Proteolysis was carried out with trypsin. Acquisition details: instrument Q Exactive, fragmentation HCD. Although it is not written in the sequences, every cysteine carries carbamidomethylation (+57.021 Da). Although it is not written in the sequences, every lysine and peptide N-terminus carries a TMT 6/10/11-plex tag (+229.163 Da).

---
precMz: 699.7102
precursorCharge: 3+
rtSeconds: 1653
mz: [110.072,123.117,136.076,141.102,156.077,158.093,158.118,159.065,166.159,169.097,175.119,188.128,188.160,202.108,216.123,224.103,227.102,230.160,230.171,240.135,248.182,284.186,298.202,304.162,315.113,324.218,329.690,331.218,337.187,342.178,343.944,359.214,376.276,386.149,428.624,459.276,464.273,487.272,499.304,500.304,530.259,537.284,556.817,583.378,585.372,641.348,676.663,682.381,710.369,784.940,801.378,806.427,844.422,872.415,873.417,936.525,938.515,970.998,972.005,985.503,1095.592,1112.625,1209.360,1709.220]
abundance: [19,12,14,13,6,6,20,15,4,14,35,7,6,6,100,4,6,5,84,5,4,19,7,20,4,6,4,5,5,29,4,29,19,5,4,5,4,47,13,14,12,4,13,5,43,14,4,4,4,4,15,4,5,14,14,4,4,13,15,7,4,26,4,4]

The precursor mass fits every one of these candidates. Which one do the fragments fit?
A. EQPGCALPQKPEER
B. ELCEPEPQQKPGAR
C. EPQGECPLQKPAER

A fits best. b and y ions that find a matching peak: 11 for A, 2 for B and 4 for C.

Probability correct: 0.99
Labelled peaks: whole tag (230.17), b2 (487.27), y1 (175.12), b1 (359.21), y7 (1112.63), y2 (304.16), b5 (801.38), b4 (641.35), b6 isotope (873.42), b6 (872.42), y7 2+ (556.82), y4 (530.26), b7 (985.50), y1-NH3 (158.09), a2 (459.28), PGCA internal (386.15), PQK internal (583.38), a6 (844.42), a1 (331.22), PQKPEE internal (938.52), y7-NH3 (1095.59), PGC internal (315.11)